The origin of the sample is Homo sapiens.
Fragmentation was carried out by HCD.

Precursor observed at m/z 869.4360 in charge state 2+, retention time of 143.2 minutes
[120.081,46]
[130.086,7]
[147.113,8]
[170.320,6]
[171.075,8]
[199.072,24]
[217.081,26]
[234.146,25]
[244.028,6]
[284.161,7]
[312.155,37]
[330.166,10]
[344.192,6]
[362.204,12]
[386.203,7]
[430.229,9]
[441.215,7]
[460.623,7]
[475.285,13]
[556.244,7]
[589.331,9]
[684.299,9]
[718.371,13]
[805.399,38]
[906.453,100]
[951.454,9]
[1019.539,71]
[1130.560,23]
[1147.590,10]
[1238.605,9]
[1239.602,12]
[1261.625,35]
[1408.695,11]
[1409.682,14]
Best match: ESIFNQLTSENLQSK - very high
Modifications: none
Monoisotopic mass: 1736.8581 Da
Explained intensity: 83%
Bond coverage: 13 of 14
From protein: Electron transfer flavoprotein-ubiquinone oxidoreductase, mitochondrial (ETFDH, Q16134)
Residues: 412-426
Species: Homo sapiens
Measured neutral mass: 1736.857 Da
Order not fixed by the main ion series: E1-S2
Assignments: 120.081 (F immonium), 130.086 (y1-NH3), 147.113 (y1), 199.072 (b2-H2O), 217.081 (b2), 234.146 (y2), 312.155 (b3-H2O), 330.166 (b3), 344.192 (y3-H2O), 362.204 (y3), 430.229 (QLTS internal), 475.285 (y4), 589.331 (y5), 718.371 (y6), 805.399 (y7), 906.453 (y8), 1019.539 (y9), 1130.560 (y10-NH3), 1147.590 (y10), 1261.625 (y11), 1408.695 (y12)